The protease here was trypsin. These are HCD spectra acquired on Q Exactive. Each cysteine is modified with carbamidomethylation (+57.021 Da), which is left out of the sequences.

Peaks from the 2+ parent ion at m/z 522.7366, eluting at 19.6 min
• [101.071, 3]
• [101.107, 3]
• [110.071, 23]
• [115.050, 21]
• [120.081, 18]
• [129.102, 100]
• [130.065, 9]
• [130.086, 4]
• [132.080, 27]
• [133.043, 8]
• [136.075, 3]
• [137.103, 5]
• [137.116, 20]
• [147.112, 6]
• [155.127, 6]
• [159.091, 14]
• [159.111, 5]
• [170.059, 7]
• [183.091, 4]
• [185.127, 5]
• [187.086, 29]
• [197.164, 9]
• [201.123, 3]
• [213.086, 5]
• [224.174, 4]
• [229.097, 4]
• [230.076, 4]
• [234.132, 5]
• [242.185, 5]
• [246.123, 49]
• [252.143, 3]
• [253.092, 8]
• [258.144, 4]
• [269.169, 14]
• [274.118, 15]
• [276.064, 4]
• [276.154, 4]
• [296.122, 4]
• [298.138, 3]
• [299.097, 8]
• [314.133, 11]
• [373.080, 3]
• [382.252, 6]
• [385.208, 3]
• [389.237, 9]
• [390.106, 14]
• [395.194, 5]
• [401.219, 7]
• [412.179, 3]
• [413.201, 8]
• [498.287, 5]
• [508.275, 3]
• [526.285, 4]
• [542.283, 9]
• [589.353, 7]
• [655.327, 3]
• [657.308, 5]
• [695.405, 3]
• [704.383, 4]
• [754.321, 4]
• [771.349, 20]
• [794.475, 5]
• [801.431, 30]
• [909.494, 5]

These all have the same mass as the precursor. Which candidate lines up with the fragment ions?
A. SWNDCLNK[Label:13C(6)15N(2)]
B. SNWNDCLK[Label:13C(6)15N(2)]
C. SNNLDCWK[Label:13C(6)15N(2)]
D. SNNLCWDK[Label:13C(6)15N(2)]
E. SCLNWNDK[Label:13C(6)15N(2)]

A, that is, SWNDCLNK[Label:13C(6)15N(2)]. Number of matched b and y ions: 7 for A, 2 for B, 1 for C, 1 for D and 1 for E.

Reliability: firm, 99%
Fragment matches: {"immonium C(cam)": 133.043, "y1-H2O": 137.116, "y1": 155.127, "immonium W": 159.091, "a2": 246.123, "y2-NH3": 252.143, "y2": 269.169, "b2": 274.118, "y3": 382.252, "int NDC": 390.106, "y4": 542.283, "y5": 657.308, "y6-NH3": 754.321, "y6": 771.349}